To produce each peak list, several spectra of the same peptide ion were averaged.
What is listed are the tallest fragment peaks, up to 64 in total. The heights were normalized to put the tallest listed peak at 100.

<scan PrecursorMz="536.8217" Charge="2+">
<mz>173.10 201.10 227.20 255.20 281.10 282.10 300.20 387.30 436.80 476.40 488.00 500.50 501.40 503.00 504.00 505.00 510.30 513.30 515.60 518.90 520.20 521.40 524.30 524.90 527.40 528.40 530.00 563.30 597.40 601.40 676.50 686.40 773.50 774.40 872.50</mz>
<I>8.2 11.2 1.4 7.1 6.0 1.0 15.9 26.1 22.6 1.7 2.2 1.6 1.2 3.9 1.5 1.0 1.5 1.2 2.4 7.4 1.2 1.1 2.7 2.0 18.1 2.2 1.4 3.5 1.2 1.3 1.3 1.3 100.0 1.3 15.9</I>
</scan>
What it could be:
  SIVPISTSLR | 99%
Modifications: none
Monoisotopic mass: 1071.6288 Da
Backbone bonds with an ion: 4 of 9
Source protein: Homoserine O-acetyltransferase (met6, O60062)
Fragment assignments: 563.30 y5 | 773.50 y7 | 387.30 y7++ | 872.50 y8 | 436.80 y8++ | 201.10 b2 | 300.20 b3 | 510.30 b5 | 597.40 b6 | 173.10 a2 | 774.40 y7 M+1

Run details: Sample from Schizosaccharomyces pombe. Peptide fragmentation: CID. Expect fragment mass errors of up to 0.5 m/z.